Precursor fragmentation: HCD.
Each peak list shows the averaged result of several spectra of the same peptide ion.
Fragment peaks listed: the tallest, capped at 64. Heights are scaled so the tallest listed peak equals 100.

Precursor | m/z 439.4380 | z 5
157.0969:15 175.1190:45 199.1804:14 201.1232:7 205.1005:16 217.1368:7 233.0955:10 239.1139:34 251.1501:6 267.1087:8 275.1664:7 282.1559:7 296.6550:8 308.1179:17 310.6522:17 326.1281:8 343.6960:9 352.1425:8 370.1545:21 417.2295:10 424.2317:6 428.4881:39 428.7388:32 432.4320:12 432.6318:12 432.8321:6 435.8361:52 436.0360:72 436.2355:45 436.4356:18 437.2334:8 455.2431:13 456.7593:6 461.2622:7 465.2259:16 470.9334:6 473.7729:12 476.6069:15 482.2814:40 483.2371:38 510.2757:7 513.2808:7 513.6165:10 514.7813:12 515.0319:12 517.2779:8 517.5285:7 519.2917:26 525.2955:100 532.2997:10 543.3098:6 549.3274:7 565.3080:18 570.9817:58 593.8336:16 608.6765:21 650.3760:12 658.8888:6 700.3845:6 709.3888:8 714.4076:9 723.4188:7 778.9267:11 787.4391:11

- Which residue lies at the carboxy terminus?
  R, arginine.

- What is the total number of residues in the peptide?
  Residues: 17.

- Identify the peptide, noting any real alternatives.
  HTMIHEQITRLFHAFRR, probability 99%

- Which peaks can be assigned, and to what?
  175.1190 (y1); 205.1005 (int TM-CO); 233.0955 (int TM); 239.1139 (b2); 251.1501 (int IH); 267.1087 (int HE); 275.1664 (y4++); 310.6522 (b5++); 343.6960 (y5++); 352.1425 (b3-H2O); 370.1545 (b3); 417.2295 (y6++); 435.8361 (p-H2O^5); 436.0360 (p-NH3^5); 436.2355 (p-NH3^5 13C); 436.4356 (p-NH3^5 13C2); 455.2431 (a4); 461.2622 (y3-NH3); 465.2259 (b4-H2O); 473.7729 (y7++); 482.2814 (y11+++); 483.2371 (b4); 525.2955 (y12+++); 532.2997 (y4-NH3); 543.3098 (y8-NH3++); 549.3274 (y4); 570.9817 (y13+++); 593.8336 (y9-NH3++); 608.6765 (y14+++); 650.3760 (y10-NH3++); 658.8888 (y10++); 714.4076 (y11-NH3++); 778.9267 (y12-NH3++); 787.4391 (y12++)

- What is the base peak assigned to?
  What appears at m/z 525.2955 is y12+++, namely the last 12 residues (EQITRLFHAFRR), charge 3+.